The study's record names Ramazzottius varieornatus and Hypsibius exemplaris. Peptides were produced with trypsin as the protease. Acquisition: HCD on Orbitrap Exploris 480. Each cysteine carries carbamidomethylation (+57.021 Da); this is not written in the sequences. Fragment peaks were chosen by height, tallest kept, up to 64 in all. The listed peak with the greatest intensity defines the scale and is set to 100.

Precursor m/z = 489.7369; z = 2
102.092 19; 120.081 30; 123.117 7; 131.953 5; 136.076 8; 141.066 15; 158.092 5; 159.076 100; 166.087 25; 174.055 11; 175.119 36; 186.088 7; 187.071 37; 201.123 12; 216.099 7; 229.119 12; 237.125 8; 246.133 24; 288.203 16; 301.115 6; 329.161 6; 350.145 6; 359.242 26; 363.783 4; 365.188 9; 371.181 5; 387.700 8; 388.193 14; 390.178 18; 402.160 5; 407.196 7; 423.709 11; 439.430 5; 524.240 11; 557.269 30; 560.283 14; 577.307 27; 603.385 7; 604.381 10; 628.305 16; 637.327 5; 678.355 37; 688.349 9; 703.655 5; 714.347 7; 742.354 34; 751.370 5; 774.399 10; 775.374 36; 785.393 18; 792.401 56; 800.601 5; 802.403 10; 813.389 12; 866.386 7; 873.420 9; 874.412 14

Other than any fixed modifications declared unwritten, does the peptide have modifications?
Yes, the peptide has dioxidation on W5.

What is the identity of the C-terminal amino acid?
R, arginine.

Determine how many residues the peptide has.
8 residues in total.

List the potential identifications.
DANTW[Dioxidation]AIR [strong]

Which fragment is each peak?
158.09 → y1-17
159.08 → a2
175.12 → y1
186.09 → AN internal
187.07 → b2
216.10 → NT internal
288.20 → y2
301.12 → b3
359.24 → y3
387.70 → y6-18(2+)
388.19 → y6-17(2+)
402.16 → b4
423.71 → y7-17(2+)
560.28 → y4-17
577.31 → y4
678.36 → y5
774.40 → y6-18
775.37 → y6-17
792.40 → y6